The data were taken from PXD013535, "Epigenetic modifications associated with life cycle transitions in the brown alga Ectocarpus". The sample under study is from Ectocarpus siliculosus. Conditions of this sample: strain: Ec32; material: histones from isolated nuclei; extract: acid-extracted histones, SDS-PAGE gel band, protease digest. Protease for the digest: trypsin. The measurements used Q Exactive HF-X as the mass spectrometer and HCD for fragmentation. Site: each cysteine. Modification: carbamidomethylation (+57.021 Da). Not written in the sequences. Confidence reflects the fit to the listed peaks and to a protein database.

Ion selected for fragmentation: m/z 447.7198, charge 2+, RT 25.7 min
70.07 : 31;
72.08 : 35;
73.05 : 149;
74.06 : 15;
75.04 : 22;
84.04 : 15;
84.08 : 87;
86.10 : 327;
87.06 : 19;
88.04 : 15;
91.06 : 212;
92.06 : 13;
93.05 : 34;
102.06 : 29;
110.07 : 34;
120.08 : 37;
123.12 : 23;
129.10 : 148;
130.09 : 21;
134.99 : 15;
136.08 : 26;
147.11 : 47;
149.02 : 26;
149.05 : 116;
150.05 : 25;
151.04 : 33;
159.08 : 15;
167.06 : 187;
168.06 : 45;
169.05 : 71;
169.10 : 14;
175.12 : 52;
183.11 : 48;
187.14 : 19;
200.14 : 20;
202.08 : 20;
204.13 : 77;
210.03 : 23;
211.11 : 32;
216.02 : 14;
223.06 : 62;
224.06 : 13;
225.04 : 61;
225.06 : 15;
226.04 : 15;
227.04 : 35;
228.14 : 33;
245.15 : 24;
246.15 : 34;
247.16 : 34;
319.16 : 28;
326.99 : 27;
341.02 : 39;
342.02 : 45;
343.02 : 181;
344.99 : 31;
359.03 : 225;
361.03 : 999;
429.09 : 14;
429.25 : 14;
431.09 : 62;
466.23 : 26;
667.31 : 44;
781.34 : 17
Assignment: LNSNFDGK
Est. probability: 99%
Modifications: none
Chemical formula: C38H59N11O14
Calculated monoisotopic mass: 893.4243 Da
Mass error: +0.8 ppm
Backbone bonds with an ion: 6 of 7
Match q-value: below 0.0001
From protein: Uncharacterized protein (Esi_0008_0242, D7G778)
Protein positions: 175-182
Protein's organism: Ectocarpus siliculosus
Precursor neutral mass: 893.425 Da
What each peak is:
- 84.08: immonium K-NH3
- 86.10: immonium L/I
- 87.06: immonium N
- 88.04: immonium D
- 120.08: immonium F
- 129.10: y1-H2O+
- 130.09: y1-NH3+
- 147.11: y1+
- 200.14: a2+
- 204.13: y2+
- 211.11: b2-NH3+
- 228.14: b2+
- 319.16: y3+
- 466.23: y4+
- 667.31: y6+
- 781.34: y7+